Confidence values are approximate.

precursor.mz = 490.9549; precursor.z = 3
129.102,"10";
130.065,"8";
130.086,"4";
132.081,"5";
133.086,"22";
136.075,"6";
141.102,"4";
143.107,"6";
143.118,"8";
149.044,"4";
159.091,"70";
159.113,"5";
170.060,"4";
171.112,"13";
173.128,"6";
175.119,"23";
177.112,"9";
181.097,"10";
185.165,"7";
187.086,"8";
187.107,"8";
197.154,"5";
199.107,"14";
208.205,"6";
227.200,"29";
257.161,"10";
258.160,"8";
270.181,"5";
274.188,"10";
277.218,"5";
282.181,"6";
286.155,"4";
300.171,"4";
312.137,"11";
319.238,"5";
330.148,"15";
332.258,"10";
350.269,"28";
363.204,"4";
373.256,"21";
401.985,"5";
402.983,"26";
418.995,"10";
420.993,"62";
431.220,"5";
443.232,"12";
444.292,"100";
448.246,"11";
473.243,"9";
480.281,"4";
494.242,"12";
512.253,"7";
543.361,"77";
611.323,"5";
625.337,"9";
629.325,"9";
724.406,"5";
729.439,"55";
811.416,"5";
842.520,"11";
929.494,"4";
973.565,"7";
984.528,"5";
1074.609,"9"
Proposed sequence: VSLPTMLWVAVVR (firm, 99%)
Elemental formula: C69H115N17O16S | Calculated monoisotopic mass: 1469.8428 Da | Bonds covered: 10 of 12 | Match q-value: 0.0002 | Protein's organism: Drosophila melanogaster | Neutral mass: 1469.843 Da
Annotation: {"143.118": "int(VA-CO)", "159.091": "Imm-W", "159.113": "a2", "171.112": "int(VA)", "175.119": "y1", "181.097": "int(PT-H2O)", "187.107": "b2", "199.107": "int(PT)", "257.161": "y2-NH3", "258.160": "int(WV-CO)", "270.181": "int(VAV)", "274.188": "y2", "282.181": "b3-H2O", "286.155": "int(WV)", "300.171": "int(LW)", "312.137": "int(PTM-H2O)", "330.148": "int(PTM)", "373.256": "y3", "443.232": "int(LPTM)", "444.292": "y4", "480.281": "b5-H2O", "543.361": "y5", "611.323": "b6-H2O", "724.406": "b7-H2O", "729.439": "y6", "842.520": "y7", "973.565": "y8", "1074.609": "y9"}

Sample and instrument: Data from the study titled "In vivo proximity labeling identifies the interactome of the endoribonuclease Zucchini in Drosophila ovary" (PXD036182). The sample was obtained from Drosophila melanogaster. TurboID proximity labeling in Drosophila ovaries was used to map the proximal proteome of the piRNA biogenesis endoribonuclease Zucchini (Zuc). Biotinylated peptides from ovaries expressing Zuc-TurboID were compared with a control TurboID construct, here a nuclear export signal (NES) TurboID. Protease for the digest: trypsin. Acquisition: HCD on Orbitrap Eclipse.